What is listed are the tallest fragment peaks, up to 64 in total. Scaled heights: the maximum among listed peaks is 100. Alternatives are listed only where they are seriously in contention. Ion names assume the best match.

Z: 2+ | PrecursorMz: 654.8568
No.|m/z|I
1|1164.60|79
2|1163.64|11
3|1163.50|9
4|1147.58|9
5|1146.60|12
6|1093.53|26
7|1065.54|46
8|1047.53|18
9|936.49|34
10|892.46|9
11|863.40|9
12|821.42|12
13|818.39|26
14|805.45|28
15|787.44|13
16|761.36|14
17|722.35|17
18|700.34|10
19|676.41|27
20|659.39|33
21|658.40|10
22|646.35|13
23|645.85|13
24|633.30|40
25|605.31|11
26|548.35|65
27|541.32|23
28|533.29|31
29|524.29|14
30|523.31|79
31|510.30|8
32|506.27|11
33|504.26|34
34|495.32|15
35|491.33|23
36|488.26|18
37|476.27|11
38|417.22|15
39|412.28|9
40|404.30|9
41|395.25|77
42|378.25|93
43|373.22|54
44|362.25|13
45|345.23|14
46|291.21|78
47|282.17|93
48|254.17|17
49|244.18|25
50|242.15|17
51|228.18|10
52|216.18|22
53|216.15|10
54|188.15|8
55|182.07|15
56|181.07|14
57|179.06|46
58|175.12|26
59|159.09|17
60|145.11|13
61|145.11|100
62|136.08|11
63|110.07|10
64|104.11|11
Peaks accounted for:
145.11: cleaved tag
378.25: y2
291.21: y1
548.35: y4
373.22: b2
1065.54: y8
633.30: b4
936.49: y7
504.26: b3
659.39: y5-NH3
805.45: y6
676.41: y5
818.39: b6
244.18: b1
491.33: y3
216.18: a1
1047.53: y8-H2O
345.23: a2
761.36: b5
787.44: y6-H2O
646.35: precursor-NH3^2
645.85: precursor-H2O^2
476.27: a3
605.31: a4
658.40: y5-H2O
Match: (+144.10)-VEMEQGLSK(+144.10) (0.99)
Modifications: an iTRAQ 4-plex tag on the N-terminus and an iTRAQ 4-plex tag on K9 | Chemical formula: C50[13C]6H97N13[15N]2O18S | Error: -0.6 ppm | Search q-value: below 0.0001 | Protein's organism: Mus musculus | Measured neutral mass: 1307.699 Da | Residues the ladder does not order: none

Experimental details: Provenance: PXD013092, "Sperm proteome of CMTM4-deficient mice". The biological source of the sample is Mus musculus. Recorded for this sample: material: sperm; itraq mix: Cmtm4 knockout and wild type. Protease used: trypsin. Measured on Q Exactive.